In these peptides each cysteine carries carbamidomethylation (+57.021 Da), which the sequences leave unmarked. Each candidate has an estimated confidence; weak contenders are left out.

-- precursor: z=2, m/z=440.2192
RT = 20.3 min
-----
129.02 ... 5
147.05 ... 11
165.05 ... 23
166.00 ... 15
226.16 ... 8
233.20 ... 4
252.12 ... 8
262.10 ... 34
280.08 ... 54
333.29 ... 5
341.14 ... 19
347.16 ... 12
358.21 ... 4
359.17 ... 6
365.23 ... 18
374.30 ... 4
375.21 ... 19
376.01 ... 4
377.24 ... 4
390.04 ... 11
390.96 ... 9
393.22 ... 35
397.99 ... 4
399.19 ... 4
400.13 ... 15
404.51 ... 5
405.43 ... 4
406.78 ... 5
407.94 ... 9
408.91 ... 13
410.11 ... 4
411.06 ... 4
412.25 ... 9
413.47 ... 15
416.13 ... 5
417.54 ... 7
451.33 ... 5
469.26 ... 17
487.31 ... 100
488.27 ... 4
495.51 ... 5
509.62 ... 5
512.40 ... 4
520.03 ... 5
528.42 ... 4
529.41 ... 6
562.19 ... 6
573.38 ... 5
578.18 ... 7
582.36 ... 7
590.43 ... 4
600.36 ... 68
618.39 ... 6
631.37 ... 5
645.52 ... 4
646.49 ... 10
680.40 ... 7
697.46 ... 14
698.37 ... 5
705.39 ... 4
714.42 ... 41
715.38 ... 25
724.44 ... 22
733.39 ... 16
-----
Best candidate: [Formyl]-HNLPGADK 0.85
Mods: formylation on the N-terminus | Elemental formula: C37H58N12O13 | Theoretical neutral mass: 878.4246 Da | Precursor mass error: -0.9 ppm | Neutral mass: 878.424 Da
Ions assigned: 147.05 y1, 252.12 a2, 262.10 y2, 280.08 b2, 333.29 y3, 365.23 a3, 375.21 b3-18, 376.01 b3-18 13C, 393.22 b3, 469.26 y5-18, 487.31 y5, 488.27 y5 13C, 582.36 y6-18, 600.36 y6, 618.39 b6, 714.42 y7, 715.38 y7 13C, 733.39 b7

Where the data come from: Digested with trypsin. Expect fragment mass errors of up to 0.5 m/z.